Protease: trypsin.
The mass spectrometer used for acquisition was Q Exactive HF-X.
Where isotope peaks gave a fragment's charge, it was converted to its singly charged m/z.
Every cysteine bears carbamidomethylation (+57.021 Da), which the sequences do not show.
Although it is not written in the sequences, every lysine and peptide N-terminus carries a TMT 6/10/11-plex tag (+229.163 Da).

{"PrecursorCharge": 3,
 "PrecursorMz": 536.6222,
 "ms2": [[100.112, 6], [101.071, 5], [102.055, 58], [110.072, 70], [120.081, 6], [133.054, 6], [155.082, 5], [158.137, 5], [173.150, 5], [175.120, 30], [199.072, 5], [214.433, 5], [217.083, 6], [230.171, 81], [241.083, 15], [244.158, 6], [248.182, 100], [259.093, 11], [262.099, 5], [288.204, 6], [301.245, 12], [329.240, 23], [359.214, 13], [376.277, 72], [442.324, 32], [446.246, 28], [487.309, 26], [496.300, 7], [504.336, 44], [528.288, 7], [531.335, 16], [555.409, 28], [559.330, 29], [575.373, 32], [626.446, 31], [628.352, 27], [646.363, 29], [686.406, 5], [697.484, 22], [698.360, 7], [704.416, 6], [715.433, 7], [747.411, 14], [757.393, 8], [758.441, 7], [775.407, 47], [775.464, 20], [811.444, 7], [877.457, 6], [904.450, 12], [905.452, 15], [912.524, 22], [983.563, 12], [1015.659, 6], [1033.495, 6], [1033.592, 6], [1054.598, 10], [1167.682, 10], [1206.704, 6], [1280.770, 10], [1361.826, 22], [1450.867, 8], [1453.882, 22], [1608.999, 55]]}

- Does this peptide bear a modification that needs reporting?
  No modifications to list.

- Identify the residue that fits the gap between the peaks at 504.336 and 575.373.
  Here the gap is 71.037, a match for alanine (A) with its residue mass of 71.037.

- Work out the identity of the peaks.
  376.277 y1 +K, 504.336 y2 +Q, 575.373 y3 +A, 704.416 y4 +E, 359.214 b1 +E, 446.246 b2 +S, 559.330 b3 +L, 646.363 b4 +S, 775.407 b5 +E, 904.450 b6 +E, 1033.495 b7 +E, 487.309 y2-NH3, 244.158 y2-NH3++, 686.406 y4-H2O, 628.352 b4-H2O, 757.393 b5-H2O, 531.335 a3, 747.411 a5, 101.071 immonium Q, 102.055 immonium E, 230.171 intact tag

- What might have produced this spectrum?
  ESLSEEEAQK
Probability correct: 99%

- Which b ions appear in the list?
  b1, b2, b3, b4, b5, b6 and b7.

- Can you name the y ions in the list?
  y1, y2, y3 and y4.

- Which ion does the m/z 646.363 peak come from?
  The identity of the m/z 646.363 peak is b4: the first 4 residues (ESLS), charge 1+.